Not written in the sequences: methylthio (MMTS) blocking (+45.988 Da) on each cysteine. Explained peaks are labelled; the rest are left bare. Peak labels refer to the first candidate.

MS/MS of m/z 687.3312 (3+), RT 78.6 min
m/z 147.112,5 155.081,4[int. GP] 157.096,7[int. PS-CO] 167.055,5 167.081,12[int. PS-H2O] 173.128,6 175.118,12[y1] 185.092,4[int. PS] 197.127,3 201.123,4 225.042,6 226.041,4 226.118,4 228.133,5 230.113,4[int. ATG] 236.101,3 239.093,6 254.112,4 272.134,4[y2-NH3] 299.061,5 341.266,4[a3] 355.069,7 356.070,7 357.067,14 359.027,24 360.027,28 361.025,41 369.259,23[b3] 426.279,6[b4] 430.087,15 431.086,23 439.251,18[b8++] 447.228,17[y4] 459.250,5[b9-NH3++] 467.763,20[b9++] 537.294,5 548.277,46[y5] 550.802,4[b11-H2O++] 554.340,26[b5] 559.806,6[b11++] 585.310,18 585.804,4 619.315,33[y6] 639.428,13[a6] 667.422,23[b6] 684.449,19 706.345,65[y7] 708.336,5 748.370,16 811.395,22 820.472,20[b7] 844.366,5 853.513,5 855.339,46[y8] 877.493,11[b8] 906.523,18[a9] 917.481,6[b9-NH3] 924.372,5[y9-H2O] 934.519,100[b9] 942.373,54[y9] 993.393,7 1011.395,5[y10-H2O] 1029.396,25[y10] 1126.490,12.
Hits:
1. RVLGQLH(ox)GGPSSCSATGTNR: probable, 90%
PTMs: oxidation on H7; Formula: C81H138N30O29S2; Intensity explained: 66%; Bonds covered: 15 of 19; Protein match: Protease 1 (P15636); Protein positions: 409-428; Organism: Achromobacter lyticus

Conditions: Species of origin: Homo sapiens. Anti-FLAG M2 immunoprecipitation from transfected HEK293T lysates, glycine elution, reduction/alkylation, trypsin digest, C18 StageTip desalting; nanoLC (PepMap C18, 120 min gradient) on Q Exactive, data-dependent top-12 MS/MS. Experimental condition: strain: HEK293T; material: cells (anti-FLAG immunoprecipitate); treatment: empty vector control; time: 48 h after transfection; extract: glycine eluate, trypsin digest. Protein digestion was performed with trypsin. Spectra were acquired by HCD fragmentation; the instrument was Q Exactive.